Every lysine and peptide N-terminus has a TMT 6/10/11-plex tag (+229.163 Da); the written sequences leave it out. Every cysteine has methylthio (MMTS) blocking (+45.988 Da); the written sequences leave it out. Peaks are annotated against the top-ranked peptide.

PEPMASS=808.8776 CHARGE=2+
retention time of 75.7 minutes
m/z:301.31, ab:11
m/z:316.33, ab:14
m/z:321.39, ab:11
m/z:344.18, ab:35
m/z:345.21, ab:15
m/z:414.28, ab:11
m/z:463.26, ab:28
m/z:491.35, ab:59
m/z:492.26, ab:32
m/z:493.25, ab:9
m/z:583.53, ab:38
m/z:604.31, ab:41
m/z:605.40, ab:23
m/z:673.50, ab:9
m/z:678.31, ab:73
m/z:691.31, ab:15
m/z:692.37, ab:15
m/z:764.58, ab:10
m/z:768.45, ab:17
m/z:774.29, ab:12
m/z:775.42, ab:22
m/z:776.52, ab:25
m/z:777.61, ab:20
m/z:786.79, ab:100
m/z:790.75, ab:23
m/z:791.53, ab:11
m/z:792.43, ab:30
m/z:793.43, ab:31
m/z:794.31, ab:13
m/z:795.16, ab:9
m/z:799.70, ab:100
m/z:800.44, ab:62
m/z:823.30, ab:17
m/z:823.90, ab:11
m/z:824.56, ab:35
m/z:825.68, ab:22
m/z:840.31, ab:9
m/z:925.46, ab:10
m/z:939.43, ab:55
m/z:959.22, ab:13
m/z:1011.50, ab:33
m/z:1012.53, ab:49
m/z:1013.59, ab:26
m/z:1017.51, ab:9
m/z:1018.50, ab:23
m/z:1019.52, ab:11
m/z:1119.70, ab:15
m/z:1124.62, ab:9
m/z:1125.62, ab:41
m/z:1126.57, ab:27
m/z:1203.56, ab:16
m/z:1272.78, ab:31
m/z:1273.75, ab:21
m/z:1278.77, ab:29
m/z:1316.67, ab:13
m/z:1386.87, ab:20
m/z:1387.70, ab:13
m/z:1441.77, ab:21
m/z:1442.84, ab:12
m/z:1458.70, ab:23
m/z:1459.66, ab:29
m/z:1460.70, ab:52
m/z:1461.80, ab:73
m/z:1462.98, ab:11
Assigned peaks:
840.31  y_8
939.43  y_9
1203.56  y_11
1316.67  y_12
301.31  b_1
414.28  b_2
678.31  b_4
1119.70  b_9
823.30  y_8-NH3
799.70  precursor-H2O^2+
Call: ALCDVGTAISCSR
Conf.: confident, 99%
Other contenders: none
PTMs: only the fixed ones
Molecular formula: C61[13C]4H114N17[15N]O21S4
Monoisotopic mass: 1615.7393 Da
Matched intensity: 19%
Observed mass: 1615.741 Da

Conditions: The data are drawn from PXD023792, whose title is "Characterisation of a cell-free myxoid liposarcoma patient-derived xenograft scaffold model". Species sampled: Homo sapiens. Proteolysis: trypsin. Acquisition details: instrument Orbitrap Fusion, fragmentation CID. Fragments were measured at unit resolution, so match them within 0.5 m/z.